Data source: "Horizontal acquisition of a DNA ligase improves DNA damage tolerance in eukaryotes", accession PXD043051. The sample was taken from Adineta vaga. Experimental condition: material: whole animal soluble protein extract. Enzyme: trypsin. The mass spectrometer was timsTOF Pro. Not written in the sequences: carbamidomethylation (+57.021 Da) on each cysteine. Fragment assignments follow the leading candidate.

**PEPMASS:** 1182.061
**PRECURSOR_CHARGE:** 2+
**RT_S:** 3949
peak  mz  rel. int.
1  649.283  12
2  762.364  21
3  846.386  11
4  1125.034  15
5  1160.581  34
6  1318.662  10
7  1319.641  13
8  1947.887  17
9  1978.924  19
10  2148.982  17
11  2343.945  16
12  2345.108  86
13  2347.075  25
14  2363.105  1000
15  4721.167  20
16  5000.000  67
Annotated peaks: 649.283 (y5), 762.364 (y6), 1160.581 (y10), 1318.662 (y12), 2148.982 (y20), 846.386 (b8)
Candidate peptides:
1) LTAESTNEQASAGLDLLTDEER [0.90]
PTMs: none
Chemical formula: C96H159N27O42
Theoretical neutral mass: 2362.1136 Da
Cleavages seen: 6 of 21
Protein match: Parahox neighbor (JYZ213_LOCUS24456, A0A814TFJ9)
Residues: 385-406
Measured neutral mass: 2362.107 Da
Order not fixed by the main ion series: L1-T2, A3-E8, Q9-A10, S11-A12, G13-L16, T18-R22